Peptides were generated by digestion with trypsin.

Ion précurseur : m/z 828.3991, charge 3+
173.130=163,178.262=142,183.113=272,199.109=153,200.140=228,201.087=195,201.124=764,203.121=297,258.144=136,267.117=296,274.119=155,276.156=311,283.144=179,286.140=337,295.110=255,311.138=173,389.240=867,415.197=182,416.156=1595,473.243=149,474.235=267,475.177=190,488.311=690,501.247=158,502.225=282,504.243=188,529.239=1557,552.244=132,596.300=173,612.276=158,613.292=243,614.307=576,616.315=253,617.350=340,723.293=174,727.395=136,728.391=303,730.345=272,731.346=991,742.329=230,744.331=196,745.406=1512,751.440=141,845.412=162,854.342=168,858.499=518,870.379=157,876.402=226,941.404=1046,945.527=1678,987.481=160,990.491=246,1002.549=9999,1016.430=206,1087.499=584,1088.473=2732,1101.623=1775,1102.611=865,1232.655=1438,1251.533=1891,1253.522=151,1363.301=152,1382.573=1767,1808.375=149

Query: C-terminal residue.
K, that is, lysine.

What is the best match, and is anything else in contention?
YDHIPEN[+0.9840]AFYMVGSIQEVLEK
Estimated confidence: 95%

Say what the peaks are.
internal SI-CO	173.130
internal SI-H2O	183.113
internal SI	201.124
y(2)-H2O	258.144
internal YM-CO	267.117
y(2)	276.156
internal FY-CO	283.144
internal YM	295.110
internal FY	311.138
y(3)	389.240
b(3)	416.156
y(4)	488.311
a(4)	501.247
b(4)	529.239
y(5)	617.350
y(6)-H2O	727.395
y(6)-NH3	728.391
y(6)	745.406
y(7)	858.499
b(8)	941.404
y(8)	945.527
y(9)	1002.549
b(9)	1088.473
y(10)	1101.623
y(11)	1232.655
b(10)	1251.533
b(11)	1382.573